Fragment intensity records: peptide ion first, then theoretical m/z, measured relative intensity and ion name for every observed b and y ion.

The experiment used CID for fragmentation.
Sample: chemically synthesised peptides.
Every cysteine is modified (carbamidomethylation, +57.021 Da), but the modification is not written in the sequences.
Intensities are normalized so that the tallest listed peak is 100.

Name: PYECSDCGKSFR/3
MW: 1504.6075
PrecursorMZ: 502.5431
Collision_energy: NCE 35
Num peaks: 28
175.119 2 y1+
261.123 13 b2+
269.161 1 y4++
297.672 1 y5++
322.187 2 y2+
377.687 46 y6++
390.166 6 b3+
409.219 12 y3+
435.200 1 y7++
478.716 7 y8++
537.314 2 y4+
549.205 1 b9++
550.197 4 b4+
558.732 34 y9++
594.336 5 y5+
623.253 100 y10++
637.229 1 b5+
666.255 1 b11++
704.785 77 y11++
752.256 13 b6+
754.366 6 y6+
869.393 1 y7+
912.286 1 b7+
956.425 3 y8+
969.308 1 b8+
1097.403 1 b9+
1116.456 1 y9+
1245.499 1 y10+

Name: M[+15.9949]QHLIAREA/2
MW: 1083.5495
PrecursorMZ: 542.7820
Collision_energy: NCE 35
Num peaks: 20
219.098 1 y2+
276.101 12 b2+
280.164 1 y5++
320.168 1 b5++
375.199 18 y3+
405.235 100 y7++
413.160 24 b3+
433.737 18 b7++
446.236 57 y4+
469.264 3 y8++
498.258 65 b8++
526.244 33 b4+
559.320 80 y5+
639.328 30 b5+
672.404 59 y6+
710.365 11 b6+
809.463 74 y7+
866.466 2 b7+
937.521 2 y8+
995.509 1 b8+

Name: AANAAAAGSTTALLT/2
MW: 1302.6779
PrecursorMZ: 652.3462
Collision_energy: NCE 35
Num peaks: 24
233.150 13 y2+
257.124 5 b3+
328.162 13 b4+
346.234 6 y3+
399.199 27 b5+
417.271 3 y4+
470.236 50 b6+
518.318 10 y5+
541.273 60 b7+
598.294 19 b8+
619.366 28 y6+
685.326 13 b9+
706.398 13 y7+
763.420 65 y8+
786.374 18 b10+
834.457 53 y9+
887.422 19 b11+
905.494 23 y10+
958.459 27 b12+
976.531 9 y11+
1047.568 3 y12+
1071.543 100 b13+
1161.611 1 y13+
1184.627 15 b14+

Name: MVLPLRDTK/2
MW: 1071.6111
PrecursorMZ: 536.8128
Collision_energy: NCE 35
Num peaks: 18
231.116 33 b2+
248.160 49 y2+
260.148 2 y4++
344.200 12 b3+
363.187 1 y3+
365.216 10 y6++
421.758 50 y7++
441.253 1 b4+
471.293 8 y8++
519.289 22 y4+
554.337 1 b5+
632.373 3 y5+
710.438 1 b6+
729.425 92 y6+
825.465 100 b7+
842.509 24 y7+
926.513 8 b8+
941.578 2 y8+

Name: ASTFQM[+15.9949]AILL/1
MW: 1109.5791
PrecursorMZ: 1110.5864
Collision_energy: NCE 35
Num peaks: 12
407.193 1 b4+
429.307 1 y4+
535.251 1 b5+
576.343 7 y5+
682.286 5 b6+
704.401 4 y6+
753.324 11 b7+
851.470 4 y7+
866.408 80 b8+
952.517 2 y8+
979.492 100 b9+
1039.549 1 y9+

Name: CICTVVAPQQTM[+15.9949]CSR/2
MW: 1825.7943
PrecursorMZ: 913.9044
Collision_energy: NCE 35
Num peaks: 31
262.151 1 y2+
274.122 1 b2+
422.182 2 y3+
434.153 3 b3+
512.221 1 y8++
535.200 2 b4+
569.217 2 y4+
597.274 1 y10++
634.269 10 b5+
646.808 1 y11++
670.265 5 y5+
697.332 1 y12++
733.337 18 b6+
777.347 6 y13++
798.323 3 y6+
804.374 27 b7+
833.889 1 y14++
901.427 1 b8+
926.382 1 y7+
1023.435 100 y8+
1029.486 1 b9+
1094.472 74 y9+
1157.544 2 b10+
1193.540 50 y10+
1258.592 1 b11+
1292.609 5 y11+
1393.656 4 y12+
1405.627 1 b12+
1553.687 2 y13+
1565.658 1 b13+
1652.690 1 b14+

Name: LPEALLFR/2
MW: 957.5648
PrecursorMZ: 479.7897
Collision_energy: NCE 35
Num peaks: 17
175.119 1 y1+
211.144 4 b2+
274.681 1 y4++
310.200 1 y5++
322.187 7 y2+
340.187 3 b3+
374.721 1 y6++
411.224 3 b4+
423.248 100 y7++
435.271 8 y3+
524.308 3 b5+
548.355 7 y4+
619.393 10 y5+
637.392 2 b6+
748.435 17 y6+
784.460 1 b7+
845.488 6 y7+

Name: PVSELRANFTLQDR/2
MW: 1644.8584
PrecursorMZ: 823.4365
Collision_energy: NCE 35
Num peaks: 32
284.160 3 b3+
290.146 2 y2+
377.216 1 b7++
413.203 6 b4+
418.204 5 y3+
434.238 1 b8++
507.772 1 b9++
526.287 4 b5+
531.289 8 y4+
558.296 3 b10++
560.797 2 y9++
617.339 100 y10++
632.336 11 y5+
678.867 2 b12++
682.388 20 b6+
725.376 8 y12++
736.381 6 b13++
753.425 6 b7+
774.910 5 y13++
779.405 16 y6+
867.468 8 b8+
893.448 16 y7+
964.485 41 y8+
1014.537 9 b9+
1115.584 10 b10+
1120.586 1 y9+
1228.668 14 b11+
1233.670 1 y10+
1356.727 6 b12+
1362.712 1 y11+
1449.745 1 y12+
1471.754 85 b13+

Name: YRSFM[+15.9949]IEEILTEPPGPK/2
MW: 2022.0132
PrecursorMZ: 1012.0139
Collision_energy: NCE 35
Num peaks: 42
301.187 3 y3+
320.172 2 b2+
398.240 13 y4+
407.204 1 b3+
419.737 1 y8++
476.279 1 y9++
495.293 100 y5+
536.742 1 b8++
554.272 1 b4+
593.284 2 b9++
605.322 2 y11++
624.335 6 y6+
700.350 2 b11++
701.308 3 b5+
725.383 12 y7+
735.381 1 y13++
808.916 3 y14++
813.398 1 b13++
814.392 5 b6+
838.467 14 y8+
852.432 2 y15++
890.435 3 b15++
930.482 6 y16++
938.961 9 b16++
943.434 11 b7+
951.551 16 y9+
1072.477 9 b8+
1080.594 11 y10+
1185.561 10 b9+
1209.636 7 y11+
1298.645 10 b10+
1322.720 4 y12+
1399.693 8 b11+
1469.756 2 y13+
1528.735 100 b12+
1616.824 1 y14+
1625.788 3 b13+
1703.856 3 y15+
1722.841 1 b14+
1779.862 4 b15+
1859.957 1 y16+
1876.915 1 b16+